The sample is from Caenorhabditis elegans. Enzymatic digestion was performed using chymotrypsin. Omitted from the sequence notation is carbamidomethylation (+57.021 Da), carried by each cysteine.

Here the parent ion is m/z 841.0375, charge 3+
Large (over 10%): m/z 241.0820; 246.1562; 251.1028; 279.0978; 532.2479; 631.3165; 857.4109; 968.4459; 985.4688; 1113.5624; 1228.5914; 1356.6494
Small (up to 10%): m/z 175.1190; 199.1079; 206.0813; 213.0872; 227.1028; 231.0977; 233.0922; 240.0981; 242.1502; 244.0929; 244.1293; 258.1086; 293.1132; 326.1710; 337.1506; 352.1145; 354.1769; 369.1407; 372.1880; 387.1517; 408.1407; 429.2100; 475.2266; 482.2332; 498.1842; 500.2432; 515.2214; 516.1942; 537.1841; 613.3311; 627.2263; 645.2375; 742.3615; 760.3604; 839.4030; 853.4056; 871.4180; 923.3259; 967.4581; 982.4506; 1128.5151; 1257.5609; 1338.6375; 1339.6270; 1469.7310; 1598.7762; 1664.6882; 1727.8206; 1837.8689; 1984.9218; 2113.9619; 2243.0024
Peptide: DYEEEQEEIQDKQPEVGGGDAR 0.99
Mods: none | Calculated monoisotopic mass: 2520.0888 Da | Intensity explained: 87% | Backbone bonds with an ion: 17 of 21 | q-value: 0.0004 | Species: Caenorhabditis elegans | Neutral mass: 2520.091 Da | Termini: one end was not made by the enzyme | Order not fixed by the main ion series: D1-Y2, E5-Q6, G18-D20
What each peak is: 857.4109 y9+ | 251.1028 a2+ | 246.1562 y2+ | 532.2479 y6+ | 631.3165 y7+ | 279.0978 b2+ | 1113.5624 y11+ | 985.4688 y10+ | 1356.6494 y13+ | 1228.5914 y12+ | 968.4459 y10-NH3+ | 408.1407 b3+ | 387.1517 int(EEQ) | 760.3604 y8+ | 369.1407 int(EEQ-H2O) | 372.1880 int(QDK) | 1469.7310 y14+ | 227.1028 int(PE) | 258.1086 int(EQ) | 240.0981 int(EQ-H2O) | 2113.9619 y19+ | 1339.6270 y13-NH3+ | 293.1132 int(YE) | 1727.8206 y16+ | 429.2100 y9++ | 175.1190 y1+ | 475.2266 y5+ | 537.1841 b4+ | 1984.9218 y18+ | 500.2432 int(QDKQ) | 244.1293 int(DK) | 516.1942 int(EEEQ) | 1338.6375 y13-H2O+ | 1837.8689 y17-H2O+ | 967.4581 y10-H2O+ | 1598.7762 y15+ | 2243.0024 y20+ | 515.2214 y6-NH3+ | 199.1079 int(PE-CO) | 326.1710 int(PEV) | 923.3259 b7+ | 1664.6882 b13+ | 839.4030 y9-H2O+ | 244.0929 int(QD) | 242.1502 int(IQ)